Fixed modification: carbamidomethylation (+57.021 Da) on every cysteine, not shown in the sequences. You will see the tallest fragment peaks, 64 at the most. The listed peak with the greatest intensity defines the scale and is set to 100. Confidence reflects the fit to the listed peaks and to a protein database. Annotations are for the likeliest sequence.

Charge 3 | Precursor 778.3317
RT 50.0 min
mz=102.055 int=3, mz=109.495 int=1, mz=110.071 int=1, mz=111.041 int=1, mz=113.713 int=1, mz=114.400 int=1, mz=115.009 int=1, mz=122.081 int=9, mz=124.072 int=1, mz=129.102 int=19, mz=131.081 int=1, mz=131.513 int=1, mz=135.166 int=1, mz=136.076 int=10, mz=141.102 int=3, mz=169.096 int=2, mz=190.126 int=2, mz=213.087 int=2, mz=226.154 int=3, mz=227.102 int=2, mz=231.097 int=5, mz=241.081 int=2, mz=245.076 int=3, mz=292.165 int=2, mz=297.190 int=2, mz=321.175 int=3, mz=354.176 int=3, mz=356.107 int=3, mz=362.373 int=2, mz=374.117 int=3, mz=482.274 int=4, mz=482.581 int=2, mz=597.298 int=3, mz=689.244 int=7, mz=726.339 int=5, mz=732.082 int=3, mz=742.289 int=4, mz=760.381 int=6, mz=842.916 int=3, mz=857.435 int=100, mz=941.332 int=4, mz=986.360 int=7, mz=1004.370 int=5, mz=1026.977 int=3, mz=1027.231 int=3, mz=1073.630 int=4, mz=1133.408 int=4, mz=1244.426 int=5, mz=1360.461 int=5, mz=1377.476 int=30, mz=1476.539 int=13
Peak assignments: y(7) = 760.38, y(8) +P = 857.44, b(3) +EED = 374.12, b(8) = 1004.37, b(9) +E = 1133.41, b(11) +ED = 1377.48, b(11) 2+ = 689.24, b(12) +V = 1476.54, b(2)-H2O = 241.08, b(3)-H2O = 356.11, b(6)-H2O = 742.29, b(8)-H2O = 986.36, b(10)-H2O = 1244.43, b(11)-NH3 = 1360.46, a(1) = 102.06, a(2) = 231.10, internal ED = 245.08, internal PGQA = 354.18, internal PGQAK = 482.27, internal PGQAKD = 597.30
Possible identities:
1) EEDKEEDEEEDVPGQAKDEL (90%)
Mass error: +0.8 ppm
Share of listed intensity explained: 68%
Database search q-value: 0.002
Protein's organism: Homo sapiens
Residues whose order the peaks leave open: E1-D3, K4-E8, E10-D11, G14-L20

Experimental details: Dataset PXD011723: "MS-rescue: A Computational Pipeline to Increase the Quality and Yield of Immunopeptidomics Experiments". Material from Homo sapiens was analysed. Detergent lysis, W6/32 anti-HLA class I immunoprecipitation, acid elution, reversed-phase prefractionation pooled into two fractions (odd/even), nano-UPLC-MS/MS on Orbitrap Fusion Lumos, unspecific cleavage, label-free. Experimental condition: strain: Jurkat; material: cells; health: T-cell acute lymphoblastic leukemia; treatment: lysis with sodium deoxycholate; dose: 0.25% (w/v); extract: HLA class I immunoprecipitation (W6/32); fraction: pooled odd fractions. No protease was added before measurement. The experiment used Orbitrap Fusion Lumos as its mass spectrometer.